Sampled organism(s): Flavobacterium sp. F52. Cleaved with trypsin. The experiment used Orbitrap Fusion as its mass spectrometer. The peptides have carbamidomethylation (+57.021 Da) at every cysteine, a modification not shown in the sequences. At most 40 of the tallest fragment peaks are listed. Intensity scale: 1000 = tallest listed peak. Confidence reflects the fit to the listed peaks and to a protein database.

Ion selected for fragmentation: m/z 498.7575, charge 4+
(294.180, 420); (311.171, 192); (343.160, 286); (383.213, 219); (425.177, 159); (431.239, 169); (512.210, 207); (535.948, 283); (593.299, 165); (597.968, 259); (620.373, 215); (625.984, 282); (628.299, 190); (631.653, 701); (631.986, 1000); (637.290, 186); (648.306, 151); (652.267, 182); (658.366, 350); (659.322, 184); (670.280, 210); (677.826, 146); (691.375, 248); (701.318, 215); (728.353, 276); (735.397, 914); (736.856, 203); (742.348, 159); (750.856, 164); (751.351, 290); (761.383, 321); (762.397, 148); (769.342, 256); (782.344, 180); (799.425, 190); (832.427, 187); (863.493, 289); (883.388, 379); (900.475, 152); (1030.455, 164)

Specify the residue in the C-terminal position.
Residue: lysine (K).

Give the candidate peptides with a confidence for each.
VTGEHSGTVNFKDGAVVFK - 0.99

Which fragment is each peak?
294.180 (y(2)); 620.373 (y(6)); 735.397 (y(7)); 863.493 (y(8)); 691.375 (y(13) 2+); 535.948 (y(15) 3+); 597.968 (y(17) 3+); 631.653 (y(18) 3+); 769.342 (b(8)); 750.856 (b(15) 2+); 677.826 (b(13)-H2O 2+); 742.348 (b(15)-NH3 2+); 343.160 (internal-DGAV); 425.177 (internal-TGEH); 631.986 (y(18) 3+ isotope); 751.351 (b(15) 2+ isotope)

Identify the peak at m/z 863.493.
The ion y(8) accounts for m/z 863.493: the last 8 residues (KDGAVVFK), charge 1+.

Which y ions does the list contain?
y2, y6, y7, y8, y13, y15, y17 and y18.

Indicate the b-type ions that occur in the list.
b8 and b15.